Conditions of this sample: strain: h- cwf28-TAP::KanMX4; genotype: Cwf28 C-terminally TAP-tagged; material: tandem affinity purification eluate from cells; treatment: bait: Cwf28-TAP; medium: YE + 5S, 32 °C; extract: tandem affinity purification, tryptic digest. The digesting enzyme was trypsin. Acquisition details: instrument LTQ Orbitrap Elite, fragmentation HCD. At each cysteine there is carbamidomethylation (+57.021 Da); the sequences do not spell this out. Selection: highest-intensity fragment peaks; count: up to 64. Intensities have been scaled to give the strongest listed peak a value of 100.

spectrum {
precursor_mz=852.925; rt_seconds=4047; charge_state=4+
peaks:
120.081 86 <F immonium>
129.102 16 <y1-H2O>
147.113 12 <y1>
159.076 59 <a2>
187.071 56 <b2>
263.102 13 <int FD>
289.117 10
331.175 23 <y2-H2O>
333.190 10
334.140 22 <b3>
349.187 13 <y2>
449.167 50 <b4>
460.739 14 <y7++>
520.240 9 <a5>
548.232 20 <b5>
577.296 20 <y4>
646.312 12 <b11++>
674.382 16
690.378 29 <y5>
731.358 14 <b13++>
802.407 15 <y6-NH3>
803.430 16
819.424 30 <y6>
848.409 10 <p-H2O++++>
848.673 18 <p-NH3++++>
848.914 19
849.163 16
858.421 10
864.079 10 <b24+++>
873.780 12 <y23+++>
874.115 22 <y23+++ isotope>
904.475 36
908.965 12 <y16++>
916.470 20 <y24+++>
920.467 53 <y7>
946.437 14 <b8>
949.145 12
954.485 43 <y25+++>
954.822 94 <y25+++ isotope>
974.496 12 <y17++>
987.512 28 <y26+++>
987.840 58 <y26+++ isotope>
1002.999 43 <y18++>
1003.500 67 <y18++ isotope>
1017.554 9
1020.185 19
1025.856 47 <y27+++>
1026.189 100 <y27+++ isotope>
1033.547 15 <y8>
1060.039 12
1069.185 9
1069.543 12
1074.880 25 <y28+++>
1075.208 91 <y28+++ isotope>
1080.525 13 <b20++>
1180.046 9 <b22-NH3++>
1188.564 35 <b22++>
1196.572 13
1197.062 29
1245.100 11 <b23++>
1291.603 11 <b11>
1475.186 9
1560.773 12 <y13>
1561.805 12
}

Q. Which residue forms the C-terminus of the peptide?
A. K = lysine.

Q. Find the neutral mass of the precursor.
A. 3407.671 Da = 4 × (m/z − 1.00728).

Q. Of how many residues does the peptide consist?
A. The peptide has 30 residues.

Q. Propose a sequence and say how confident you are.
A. DAFDVNQRPTFLGMGAKPVDSELTELDIW[+15.9949]K, 99%

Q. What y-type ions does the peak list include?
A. y1, y2, y4, y5, y6, y7, y8, y13, y16, y17, y18, y23, y24, y25, y26, y27 and y28.

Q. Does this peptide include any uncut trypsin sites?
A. None present.

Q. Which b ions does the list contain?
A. b2, b3, b4, b5, b8, b11, b13, b20, b22, b23 and b24.

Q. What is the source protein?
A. Pre-mRNA-splicing factor cwf28 (cwf28, O43031), residues 214 to 243.